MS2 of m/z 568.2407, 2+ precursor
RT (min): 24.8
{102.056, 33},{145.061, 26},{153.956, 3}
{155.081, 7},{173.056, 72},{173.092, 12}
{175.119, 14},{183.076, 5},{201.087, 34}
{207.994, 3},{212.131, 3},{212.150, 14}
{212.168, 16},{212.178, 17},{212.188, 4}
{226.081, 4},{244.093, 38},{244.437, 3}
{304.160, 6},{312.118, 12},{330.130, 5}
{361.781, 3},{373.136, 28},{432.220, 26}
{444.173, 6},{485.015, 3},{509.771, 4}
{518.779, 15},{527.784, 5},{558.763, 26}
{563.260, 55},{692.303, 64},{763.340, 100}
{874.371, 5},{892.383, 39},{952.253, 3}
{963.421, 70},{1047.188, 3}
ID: [Carbamyl]-EAEAEMQER
P(correct): 0.99
Precursor error: +5.0 ppm; Organism: Homo sapiens
Explained peaks: 102.056 [imm E] | 145.061 [a1] | 173.056 [b1] | 173.092 [int. AE-CO] | 175.119 [y1] | 183.076 [int. AE-H2O] | 201.087 [int. AE] | 226.081 [b2-H2O] | 244.093 [b2] | 304.160 [y2] | 312.118 [int. EAE-H2O] | 330.130 [int. EAE] | 373.136 [b3] | 432.220 [y3] | 444.173 [b4] | 563.260 [y4] | 692.303 [y5] | 763.340 [y6] | 874.371 [y7-H2O] | 892.383 [y7] | 963.421 [y8]

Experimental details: Biological source: Homo sapiens. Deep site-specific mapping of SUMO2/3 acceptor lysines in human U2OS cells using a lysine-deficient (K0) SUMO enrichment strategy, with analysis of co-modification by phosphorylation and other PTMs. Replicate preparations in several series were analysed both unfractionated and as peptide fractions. Sample conditions: strain: U2OS; material: cells; method: Q Exactive HF; fraction: F0. The digest was prepared with trypsin. For these spectra the fragmentation method was HCD.